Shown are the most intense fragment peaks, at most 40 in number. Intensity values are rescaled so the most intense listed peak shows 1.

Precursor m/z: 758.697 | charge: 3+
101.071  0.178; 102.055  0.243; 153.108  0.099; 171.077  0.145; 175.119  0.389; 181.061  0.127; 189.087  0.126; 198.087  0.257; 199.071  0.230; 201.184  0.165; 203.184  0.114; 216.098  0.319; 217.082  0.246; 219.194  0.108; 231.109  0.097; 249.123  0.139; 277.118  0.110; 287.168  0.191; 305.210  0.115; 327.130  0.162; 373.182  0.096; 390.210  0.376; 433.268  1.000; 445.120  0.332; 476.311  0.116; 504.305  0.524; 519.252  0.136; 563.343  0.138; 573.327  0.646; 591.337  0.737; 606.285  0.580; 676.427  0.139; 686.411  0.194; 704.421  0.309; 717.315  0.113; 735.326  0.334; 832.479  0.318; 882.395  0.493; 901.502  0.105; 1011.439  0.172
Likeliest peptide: [+304.2054]-QASLQSENTEFESESQR (0.99)
PTMs: an iTRAQ 8-plex tag on the N-terminus | Formula: C86[13C]7H148N27[15N]O38 | Cleavages seen: 12 of 16 | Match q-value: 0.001 | Observed mass: 2273.069 Da | Order not fixed by the main ion series: S6-T9, S15-Q16
Labelled peaks: 433.27 is b1, 591.34 is b3, 573.33 is b3-H2O, 606.29 is y5, 504.31 is b2, 882.40 is y7, 175.12 is y1, 390.21 is y3, 735.33 is y6, 216.10 is QS internal, 832.48 is b5, 704.42 is b4, 198.09 is QS-H2O internal, 217.08 is SE internal, 102.06 is immonium E, 199.07 is SE-H2O internal, 686.41 is b4-H2O, 101.07 is immonium Q, 1011.44 is y8, 676.43 is a4, 249.12 is EF-CO internal, 563.34 is a3, 519.25 is y4, 189.09 is SE-CO internal, 476.31 is a2, 305.21 is tag ion, 717.32 is y6-H2O, 277.12 is EF internal, 901.50 is b6-H2O, 373.18 is y3-NH3

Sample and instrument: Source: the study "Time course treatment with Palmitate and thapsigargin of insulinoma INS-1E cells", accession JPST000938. The sample is from Rattus rattus. Recorded for this sample: material: INS-1E insulinoma cells; strain: INS-1E. Digestion protease: trypsin. Spectra from LTQ Orbitrap Velos, fragmentation method HCD.